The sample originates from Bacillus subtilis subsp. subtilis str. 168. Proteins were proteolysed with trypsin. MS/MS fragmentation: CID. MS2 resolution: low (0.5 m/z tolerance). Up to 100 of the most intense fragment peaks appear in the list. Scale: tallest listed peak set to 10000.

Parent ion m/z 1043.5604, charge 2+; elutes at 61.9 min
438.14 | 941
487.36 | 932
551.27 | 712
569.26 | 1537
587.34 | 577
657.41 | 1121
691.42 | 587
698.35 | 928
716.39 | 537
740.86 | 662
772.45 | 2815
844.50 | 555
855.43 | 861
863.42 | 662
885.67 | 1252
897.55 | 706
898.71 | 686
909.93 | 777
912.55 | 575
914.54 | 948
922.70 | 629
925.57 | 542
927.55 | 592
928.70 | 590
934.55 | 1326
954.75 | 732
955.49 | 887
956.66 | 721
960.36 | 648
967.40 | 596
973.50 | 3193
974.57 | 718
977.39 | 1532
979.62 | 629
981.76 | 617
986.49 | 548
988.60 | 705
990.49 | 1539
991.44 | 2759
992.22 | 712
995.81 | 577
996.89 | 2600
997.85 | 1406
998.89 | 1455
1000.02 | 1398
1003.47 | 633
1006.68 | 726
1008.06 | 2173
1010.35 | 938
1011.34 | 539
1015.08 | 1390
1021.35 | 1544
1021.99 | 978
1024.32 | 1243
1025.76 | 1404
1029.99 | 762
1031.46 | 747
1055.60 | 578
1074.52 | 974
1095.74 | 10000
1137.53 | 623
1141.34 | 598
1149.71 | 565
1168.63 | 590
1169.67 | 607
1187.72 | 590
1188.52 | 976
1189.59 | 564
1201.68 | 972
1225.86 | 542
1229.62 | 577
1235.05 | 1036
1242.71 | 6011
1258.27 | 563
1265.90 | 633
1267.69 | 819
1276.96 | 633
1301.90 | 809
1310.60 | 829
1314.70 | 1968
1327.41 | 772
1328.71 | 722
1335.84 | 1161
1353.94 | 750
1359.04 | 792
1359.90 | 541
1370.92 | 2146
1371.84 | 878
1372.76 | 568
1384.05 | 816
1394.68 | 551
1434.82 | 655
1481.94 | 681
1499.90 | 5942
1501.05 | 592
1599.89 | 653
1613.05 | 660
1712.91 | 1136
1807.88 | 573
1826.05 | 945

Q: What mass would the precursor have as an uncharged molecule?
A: 2085.106 Da, from (m/z − 1.00728) × 2.

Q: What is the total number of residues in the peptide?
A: 18 residues long.

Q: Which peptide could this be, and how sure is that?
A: EEQSIEQFPLIDGLIINK
How sure: 99%

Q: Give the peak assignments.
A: 487.36 (y4); 569.26 (b5-H2O); 587.34 (b5); 657.41 (y6); 698.35 (b6-H2O); 716.39 (b6); 772.45 (y7); 844.50 (b7); 885.67 (y8); 914.54 (y16++); 973.50 (b8-H2O); 991.44 (b8); 1095.74 (y10); 1201.68 (b10); 1225.86 (y11-NH3); 1242.71 (y11); 1314.70 (b11); 1370.92 (y12); 1371.84 (y12 isotope); 1481.94 (y13-H2O); 1499.90 (y13); 1501.05 (y13 isotope); 1599.89 (b14); 1613.05 (y14); 1712.91 (b15); 1826.05 (b16)

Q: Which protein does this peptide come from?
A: Uncharacterized protein YwpF (ywpF, P94588), residues 17 to 34.

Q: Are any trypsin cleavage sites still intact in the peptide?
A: Zero.

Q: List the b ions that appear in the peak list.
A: b5, b6, b7, b8, b10, b11, b14, b15 and b16.

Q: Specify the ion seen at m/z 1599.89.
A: Ion: b14. m/z: 1599.89. Corresponds to the first 14 residues (EEQSIEQFPLIDGL), charge 1+.